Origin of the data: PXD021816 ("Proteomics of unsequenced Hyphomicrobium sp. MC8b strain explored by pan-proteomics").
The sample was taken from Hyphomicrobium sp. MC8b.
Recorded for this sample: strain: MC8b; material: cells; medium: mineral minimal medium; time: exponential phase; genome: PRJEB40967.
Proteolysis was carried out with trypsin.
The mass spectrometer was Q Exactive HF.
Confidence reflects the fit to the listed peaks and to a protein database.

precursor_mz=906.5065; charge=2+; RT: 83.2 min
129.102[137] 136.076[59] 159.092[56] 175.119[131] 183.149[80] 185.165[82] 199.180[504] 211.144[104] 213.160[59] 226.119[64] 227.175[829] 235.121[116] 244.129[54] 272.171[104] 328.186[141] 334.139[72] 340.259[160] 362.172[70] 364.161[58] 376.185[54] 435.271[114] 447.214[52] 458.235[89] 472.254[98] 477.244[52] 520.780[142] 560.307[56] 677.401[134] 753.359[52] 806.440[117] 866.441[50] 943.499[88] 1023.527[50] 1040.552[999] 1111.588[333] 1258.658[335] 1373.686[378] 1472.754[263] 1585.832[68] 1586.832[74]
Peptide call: LLIVDFAPHELEFLR
Chance of being right: 99%
Molecular formula: C87H134N20O22
Monoisotopic mass: 1810.9982 Da
Error: +0.2 ppm
Bond coverage: 11 of 14
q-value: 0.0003
Protein: ArsR family transcriptional regulator (HYPDE_30843, N0B4A4)
Assigned peaks:
y8 1040.552
b2 227.175
a2 199.180
y11 1373.686
y10 1258.658
y9 1111.588
y12 1472.754
b3 340.259
y8 2+ 520.780
int. IVD 328.186
y5 677.401
y1 175.119
y6 806.440
int. PH 235.121
y3 435.271
y7 2+ 472.254
y7 943.499
int. IV-CO 185.165
y13 isotope 1586.832
int. DFA 334.139
int. VDF 362.172
y13 1585.832
int. IV 213.160
int. PHE 364.161
int. PHEL 477.244
int. PHELEF 753.359
y8-NH3 1023.527